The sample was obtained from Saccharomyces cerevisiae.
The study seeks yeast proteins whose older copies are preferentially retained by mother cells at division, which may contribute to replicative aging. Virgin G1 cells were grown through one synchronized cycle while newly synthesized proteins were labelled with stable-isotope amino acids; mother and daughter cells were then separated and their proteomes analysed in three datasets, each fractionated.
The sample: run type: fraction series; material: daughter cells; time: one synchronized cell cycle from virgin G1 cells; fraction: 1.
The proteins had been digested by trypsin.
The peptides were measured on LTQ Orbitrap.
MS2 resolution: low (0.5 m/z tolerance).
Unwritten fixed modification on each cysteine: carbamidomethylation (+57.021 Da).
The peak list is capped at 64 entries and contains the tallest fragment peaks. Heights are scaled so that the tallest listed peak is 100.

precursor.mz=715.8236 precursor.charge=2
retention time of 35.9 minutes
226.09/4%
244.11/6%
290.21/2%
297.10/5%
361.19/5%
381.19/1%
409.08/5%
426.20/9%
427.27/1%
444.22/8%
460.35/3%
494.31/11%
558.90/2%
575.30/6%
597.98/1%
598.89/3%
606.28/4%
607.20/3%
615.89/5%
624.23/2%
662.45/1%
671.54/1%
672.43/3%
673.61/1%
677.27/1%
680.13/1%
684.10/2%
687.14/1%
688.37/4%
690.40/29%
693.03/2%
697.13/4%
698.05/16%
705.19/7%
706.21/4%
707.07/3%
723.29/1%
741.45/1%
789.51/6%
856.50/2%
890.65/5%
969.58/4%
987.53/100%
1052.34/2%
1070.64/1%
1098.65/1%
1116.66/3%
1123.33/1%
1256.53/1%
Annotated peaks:
290.21,y2 +DR
361.19,y3 +A
460.35,y4 +V
575.30,y5 +D
690.40,y6 +D
789.51,y7 +V
890.65,y8 +T
987.53,y9 +P
494.31,y9++
1116.66,y10 +E
615.89,y11++ +N
444.22,b4
741.45,b7 +PTV
856.50,b8 +D
672.43,y6-H2O
969.58,y9-H2O
297.10,b3-H2O
426.20,b4-H2O
673.61,y6-H2O isotope
Sequence: EANEPTVDDVADR [99%]
Modifications: none | Formula: C57H91N17O26 | Theoretical neutral mass: 1429.6321 Da | Mass error: +0.4 ppm | Matched intensity: 70% | Backbone bonds with an ion: 10 of 12 | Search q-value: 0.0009 | Organism: Saccharomyces cerevisiae | Measured neutral mass: 1429.633 Da